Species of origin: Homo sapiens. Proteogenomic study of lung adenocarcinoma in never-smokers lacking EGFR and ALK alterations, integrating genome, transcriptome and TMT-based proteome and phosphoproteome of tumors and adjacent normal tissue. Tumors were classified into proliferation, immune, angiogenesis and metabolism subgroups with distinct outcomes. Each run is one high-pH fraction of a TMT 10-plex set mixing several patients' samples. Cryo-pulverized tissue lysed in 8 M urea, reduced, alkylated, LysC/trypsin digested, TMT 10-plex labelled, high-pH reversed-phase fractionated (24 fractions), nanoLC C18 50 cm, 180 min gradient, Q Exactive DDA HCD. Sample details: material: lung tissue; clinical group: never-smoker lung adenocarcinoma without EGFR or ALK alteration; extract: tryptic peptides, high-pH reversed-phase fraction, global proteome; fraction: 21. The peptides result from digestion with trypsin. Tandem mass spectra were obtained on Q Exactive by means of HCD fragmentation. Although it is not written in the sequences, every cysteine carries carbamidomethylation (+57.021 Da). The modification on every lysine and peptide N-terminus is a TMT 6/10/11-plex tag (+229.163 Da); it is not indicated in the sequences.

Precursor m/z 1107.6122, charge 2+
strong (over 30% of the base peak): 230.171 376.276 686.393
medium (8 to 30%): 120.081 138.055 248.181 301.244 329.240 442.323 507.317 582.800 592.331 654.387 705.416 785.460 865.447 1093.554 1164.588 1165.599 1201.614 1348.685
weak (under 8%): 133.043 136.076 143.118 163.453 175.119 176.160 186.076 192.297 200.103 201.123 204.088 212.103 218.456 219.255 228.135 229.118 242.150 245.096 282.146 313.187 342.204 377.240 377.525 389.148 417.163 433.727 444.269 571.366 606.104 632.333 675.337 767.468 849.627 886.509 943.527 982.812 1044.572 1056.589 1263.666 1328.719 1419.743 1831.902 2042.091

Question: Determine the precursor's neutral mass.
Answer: From (m/z − 1.00728) × 2 we get 2213.210 Da.

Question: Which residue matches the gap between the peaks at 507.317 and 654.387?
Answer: Subtraction gives 147.070, which matches the residue mass of phenylalanine (F) (147.068).

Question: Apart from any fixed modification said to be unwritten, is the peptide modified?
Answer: No modification to report.

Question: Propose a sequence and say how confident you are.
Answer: VLEDVTGEEFVLFMK
Match confidence: 0.99

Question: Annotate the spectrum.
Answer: 120.081 is imm F, 230.171 is intact tag, 301.244 is a1+, 329.240 is b1+, 376.276 is y1+, 417.163 is TGEE internal, 442.323 is b2+, 507.317 is y2+, 571.366 is b3+, 654.387 is y3+, 686.393 is b4+, 767.468 is y4+, 785.460 is b5+, 886.509 is b6+, 943.527 is b7+, 1201.614 is b9+, 1328.719 is y9+, 1348.685 is b10+

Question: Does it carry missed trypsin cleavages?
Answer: There are none.

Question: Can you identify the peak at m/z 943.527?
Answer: The identity of the m/z 943.527 peak is b7+: the first 7 residues (VLEDVTG), charge 1+.

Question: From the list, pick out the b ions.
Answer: b1, b2, b3, b4, b5, b6, b7, b9 and b10.

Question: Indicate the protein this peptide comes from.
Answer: Apoptosis inhibitor 5 (API5, Q9BZZ5), residues 182 to 196.